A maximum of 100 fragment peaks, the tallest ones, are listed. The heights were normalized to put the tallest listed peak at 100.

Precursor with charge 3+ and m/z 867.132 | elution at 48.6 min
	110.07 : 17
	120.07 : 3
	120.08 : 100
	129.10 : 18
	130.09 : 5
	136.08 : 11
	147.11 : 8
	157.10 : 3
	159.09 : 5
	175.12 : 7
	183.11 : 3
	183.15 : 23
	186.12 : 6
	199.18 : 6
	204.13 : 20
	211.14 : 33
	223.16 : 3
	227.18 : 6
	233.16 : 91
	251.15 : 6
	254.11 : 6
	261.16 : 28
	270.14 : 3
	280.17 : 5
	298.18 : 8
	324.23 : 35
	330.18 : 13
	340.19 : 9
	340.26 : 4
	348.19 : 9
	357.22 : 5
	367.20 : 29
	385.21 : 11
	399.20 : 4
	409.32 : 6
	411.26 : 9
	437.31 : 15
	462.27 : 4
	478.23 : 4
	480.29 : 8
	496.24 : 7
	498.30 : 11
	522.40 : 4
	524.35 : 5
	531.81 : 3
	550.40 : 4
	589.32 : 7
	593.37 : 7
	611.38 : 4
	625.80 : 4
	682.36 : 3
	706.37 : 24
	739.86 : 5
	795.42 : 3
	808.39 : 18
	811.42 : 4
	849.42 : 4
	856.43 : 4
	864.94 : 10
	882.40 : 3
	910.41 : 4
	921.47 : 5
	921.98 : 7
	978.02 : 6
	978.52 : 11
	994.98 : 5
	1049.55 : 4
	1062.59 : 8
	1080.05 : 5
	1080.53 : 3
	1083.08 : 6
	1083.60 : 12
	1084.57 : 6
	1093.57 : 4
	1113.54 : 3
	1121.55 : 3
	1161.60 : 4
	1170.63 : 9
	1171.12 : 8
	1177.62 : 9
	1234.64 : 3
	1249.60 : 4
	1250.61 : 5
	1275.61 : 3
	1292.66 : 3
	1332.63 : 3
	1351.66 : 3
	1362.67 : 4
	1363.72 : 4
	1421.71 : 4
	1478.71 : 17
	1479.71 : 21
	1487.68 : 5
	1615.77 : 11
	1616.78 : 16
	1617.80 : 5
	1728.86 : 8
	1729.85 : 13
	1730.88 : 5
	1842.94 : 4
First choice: FLSSPLLILHGEDDRTVPLEYGK
Chance of being right: 0.99
Competing matches: -
Mods: none; Matched intensity: 74%; Bonds covered: 16 of 22; Precursor neutral mass: 2598.374 Da; Stretches of unproven order: F1-L2, P5-L6, G11-E12, R15-V17, P18-L19
Peak identities: 147.11 y1, 204.13 y2, 367.20 y3, 496.24 y4, 706.37 y6, 1062.59 y9, 1177.62 y10, 589.32 y10++, 1292.66 y11, 1478.71 y13, 739.86 y13++, 1615.77 y14, 808.39 y14++, 1728.86 y15, 864.94 y15++, 921.47 y16++, 978.02 y17++, 1083.08 y19++, 261.16 b2, 348.19 b3, 129.10 y1-H2O, 130.09 y1-NH3, 186.12 y2-H2O, 478.23 y4-H2O, 1275.61 y11-NH3, 1161.60 y21-NH3++, 330.18 b3-H2O, 233.16 a2, 183.15 internal PL-CO, 199.18 internal LL-CO, 211.14 internal PL, 223.16 internal LH-CO, 227.18 internal LL, 251.15 internal LH, 280.17 internal SPL-H2O, 298.18 internal SPL, 324.23 internal PLL, 340.19 internal PLE, 340.26 internal LLI, 385.21 internal LSSP, 411.26 internal SPLL, 437.31 internal PLLI, 110.07 imm. H, 120.08 imm. F, 136.08 imm. Y, 921.98 y16++ isotope, 978.52 y17++ isotope, 1479.71 y13 isotope, 1616.78 y14 isotope

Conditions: Fragmentation method: HCD. The sample consists of synthetic peptides.